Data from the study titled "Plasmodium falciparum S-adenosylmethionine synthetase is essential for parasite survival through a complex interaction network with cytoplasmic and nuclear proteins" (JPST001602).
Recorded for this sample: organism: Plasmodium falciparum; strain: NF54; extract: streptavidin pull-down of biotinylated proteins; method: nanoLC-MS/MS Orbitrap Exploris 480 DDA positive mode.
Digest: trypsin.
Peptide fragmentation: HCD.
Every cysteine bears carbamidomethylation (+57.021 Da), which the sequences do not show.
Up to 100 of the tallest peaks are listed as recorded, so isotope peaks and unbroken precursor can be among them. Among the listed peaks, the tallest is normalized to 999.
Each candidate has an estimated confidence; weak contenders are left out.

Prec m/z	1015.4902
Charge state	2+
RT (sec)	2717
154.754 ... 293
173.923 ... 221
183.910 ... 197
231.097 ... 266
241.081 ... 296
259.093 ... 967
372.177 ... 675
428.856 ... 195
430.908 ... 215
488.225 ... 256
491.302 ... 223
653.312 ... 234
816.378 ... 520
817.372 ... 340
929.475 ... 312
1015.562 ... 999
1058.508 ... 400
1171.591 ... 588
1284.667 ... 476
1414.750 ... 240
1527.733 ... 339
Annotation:
mz,ion
231.097,a2+
241.081,b2-H2O+
259.093,b2+
372.177,b3+
653.312,y5+
816.378,y6+
929.475,y7+
1058.508,y8+
1171.591,y9+
1284.667,y10+
Candidates, best first:
#1 EEIMNEIIEIYEYDVK [secure, 99%]
Modifications: none | Monoisotopic mass: 2028.9602 Da | Precursor mass error: +2.8 ppm | Explained intensity: 57% | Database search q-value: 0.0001 | Measured neutral mass: 2028.966 Da | Order not shown by the fragments: M4-E6, E12-K16